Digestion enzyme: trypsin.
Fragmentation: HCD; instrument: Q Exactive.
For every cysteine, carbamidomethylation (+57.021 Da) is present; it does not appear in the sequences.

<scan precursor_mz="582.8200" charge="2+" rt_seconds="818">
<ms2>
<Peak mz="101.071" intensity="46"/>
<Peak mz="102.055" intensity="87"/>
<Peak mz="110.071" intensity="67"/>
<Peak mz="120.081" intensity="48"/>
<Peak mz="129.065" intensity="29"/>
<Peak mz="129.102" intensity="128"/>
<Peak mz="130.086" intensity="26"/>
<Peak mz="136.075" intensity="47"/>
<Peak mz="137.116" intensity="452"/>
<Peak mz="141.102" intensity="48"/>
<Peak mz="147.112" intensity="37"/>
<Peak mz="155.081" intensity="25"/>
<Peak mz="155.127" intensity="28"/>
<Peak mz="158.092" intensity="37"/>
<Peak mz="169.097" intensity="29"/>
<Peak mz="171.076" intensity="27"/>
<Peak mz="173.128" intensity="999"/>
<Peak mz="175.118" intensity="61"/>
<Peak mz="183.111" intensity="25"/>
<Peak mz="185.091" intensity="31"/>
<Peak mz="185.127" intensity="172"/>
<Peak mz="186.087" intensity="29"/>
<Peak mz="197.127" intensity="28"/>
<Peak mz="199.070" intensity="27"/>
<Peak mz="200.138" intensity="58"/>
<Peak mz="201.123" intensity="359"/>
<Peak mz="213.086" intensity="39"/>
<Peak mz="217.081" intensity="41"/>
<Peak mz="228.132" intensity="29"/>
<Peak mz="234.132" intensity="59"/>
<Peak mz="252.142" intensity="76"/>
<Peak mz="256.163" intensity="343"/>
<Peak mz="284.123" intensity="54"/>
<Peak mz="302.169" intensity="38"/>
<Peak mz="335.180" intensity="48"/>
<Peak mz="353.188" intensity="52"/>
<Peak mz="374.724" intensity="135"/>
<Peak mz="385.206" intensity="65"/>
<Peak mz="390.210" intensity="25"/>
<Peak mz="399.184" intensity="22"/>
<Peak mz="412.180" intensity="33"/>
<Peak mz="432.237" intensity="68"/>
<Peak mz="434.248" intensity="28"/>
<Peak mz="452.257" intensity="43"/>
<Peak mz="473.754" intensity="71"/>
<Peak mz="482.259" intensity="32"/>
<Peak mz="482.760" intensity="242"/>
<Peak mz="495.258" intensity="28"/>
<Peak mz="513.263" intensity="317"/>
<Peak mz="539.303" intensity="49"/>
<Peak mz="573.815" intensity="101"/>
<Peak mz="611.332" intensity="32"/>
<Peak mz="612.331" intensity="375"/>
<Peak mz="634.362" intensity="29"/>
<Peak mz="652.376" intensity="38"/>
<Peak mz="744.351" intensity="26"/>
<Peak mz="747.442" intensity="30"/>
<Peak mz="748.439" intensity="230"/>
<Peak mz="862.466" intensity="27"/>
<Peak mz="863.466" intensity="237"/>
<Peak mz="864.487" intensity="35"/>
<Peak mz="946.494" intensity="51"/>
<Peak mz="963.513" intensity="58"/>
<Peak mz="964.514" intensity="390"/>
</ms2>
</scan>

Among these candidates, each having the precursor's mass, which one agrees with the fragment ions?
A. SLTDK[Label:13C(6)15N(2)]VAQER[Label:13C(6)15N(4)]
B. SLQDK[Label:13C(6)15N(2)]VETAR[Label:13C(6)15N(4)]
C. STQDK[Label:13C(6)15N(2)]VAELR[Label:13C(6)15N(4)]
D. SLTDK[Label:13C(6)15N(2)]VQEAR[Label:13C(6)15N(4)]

D

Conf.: 99%
Annotated peaks: 101.071 is immonium Q, 102.055 is immonium E, 173.128 is a2, 183.111 is b2-H2O, 185.127 is y1, 199.070 is internal-TD-H2O, 200.138 is internal-VQ-CO, 201.123 is b2, 217.081 is internal-TD, 228.132 is internal-VQ, 252.142 is internal-DK[Label:13C(6)15N(2)], 256.163 is y2, 302.169 is b3, 335.180 is internal-TDK[Label:13C(6)15N(2)]-H2O, 353.188 is internal-TDK[Label:13C(6)15N(2)], 374.724 is y6++, 385.206 is y3, 399.184 is b4-H2O, 432.237 is y7++, 452.257 is internal-TDK[Label:13C(6)15N(2)]V, 473.754 is y8-H2O++, 482.760 is y8++, 495.258 is y4-H2O, 513.263 is y4, 539.303 is y9++, 573.815 is precursor-H2O++, 612.331 is y5, 634.362 is b6-H2O, 652.376 is b6, 748.439 is y6, 863.466 is y7, 964.514 is y8